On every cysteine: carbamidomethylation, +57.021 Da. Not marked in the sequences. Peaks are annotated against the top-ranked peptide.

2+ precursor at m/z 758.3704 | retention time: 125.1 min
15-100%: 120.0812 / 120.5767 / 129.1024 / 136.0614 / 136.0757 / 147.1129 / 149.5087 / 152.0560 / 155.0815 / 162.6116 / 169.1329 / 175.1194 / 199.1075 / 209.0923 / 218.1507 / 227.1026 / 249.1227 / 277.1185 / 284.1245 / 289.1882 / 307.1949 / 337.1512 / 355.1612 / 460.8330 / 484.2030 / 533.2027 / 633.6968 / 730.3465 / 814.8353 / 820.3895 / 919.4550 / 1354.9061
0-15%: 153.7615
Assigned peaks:
147.1129 → y1 +K
218.1507 → y2 +A
289.1882 → y3 +A
820.3895 → y8
919.4550 → y9 +V
227.1026 → b2 +(+26)-EA
284.1245 → b3 +G
355.1612 → b4 +A
484.2030 → b5 +E
129.1024 → y1-H2O
209.0923 → b2-H2O
337.1512 → b4-H2O
199.1075 → a2
Assignment: (+26)-EAGAELVGMDDLAAK - 0.90
PTMs: an acetaldehyde adduct on the N-terminus | Intensity explained: 50% | Backbone bonds with an ion: 9 of 14 | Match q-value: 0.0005 | Species: Proteus mirabilis | Neutral mass: 1514.726 Da | Order taken from the database: E1-A2, G8-L12

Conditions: Organisms in this study: Candida albicans and Proteus mirabilis HI4320. Sample details: strain: HI4320; medium: KBM cell culture medium; treatment: none (unconditioned medium); time: 5 h. The peptides come from proteins digested with trypsin. Recorded on Q Exactive HF.